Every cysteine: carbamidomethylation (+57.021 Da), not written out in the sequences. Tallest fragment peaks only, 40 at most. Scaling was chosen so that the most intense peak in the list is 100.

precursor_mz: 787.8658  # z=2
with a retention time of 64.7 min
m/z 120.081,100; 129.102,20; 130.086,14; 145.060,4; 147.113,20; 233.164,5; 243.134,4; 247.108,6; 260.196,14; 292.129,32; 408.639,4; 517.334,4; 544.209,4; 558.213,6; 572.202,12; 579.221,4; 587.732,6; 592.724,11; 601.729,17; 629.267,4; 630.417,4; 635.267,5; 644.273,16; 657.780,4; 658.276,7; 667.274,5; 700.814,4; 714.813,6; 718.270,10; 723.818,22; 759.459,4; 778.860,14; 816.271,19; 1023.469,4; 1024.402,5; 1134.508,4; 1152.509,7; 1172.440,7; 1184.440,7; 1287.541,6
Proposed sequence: SGFIEEDELGSILK with a calcium ion in place of two protons (+37.947 Da) (unlocalised) - 0.90
Protein match: Parvalbumin alpha (Pvalb, P32848); Taxon: Mus musculus; Precursor neutral mass: 1573.717 Da
Identified fragments:
* 120.081 = imm F
* 129.102 = y1-H2O
* 130.086 = y1-NH3
* 145.060 = b2
* 147.113 = y1
* 243.134 = int IE
* 260.196 = y2
* 292.129 = b3
* 517.334 = y5
* 630.417 = y6
* 759.459 = y7
* 778.860 = parent-H2O²⁺
* 816.271 = b7
* 1023.469 = y9-H2O
* 1152.509 = y10-H2O
* 1184.440 = b11-H2O

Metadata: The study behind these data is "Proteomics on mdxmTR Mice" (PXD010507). Source organism: Mus musculus. Conditions of this sample: strain: mdxmTR; material: skeletal muscle. Proteins were cut into peptides with trypsin. The mass spectrometer used for acquisition was Q Exactive.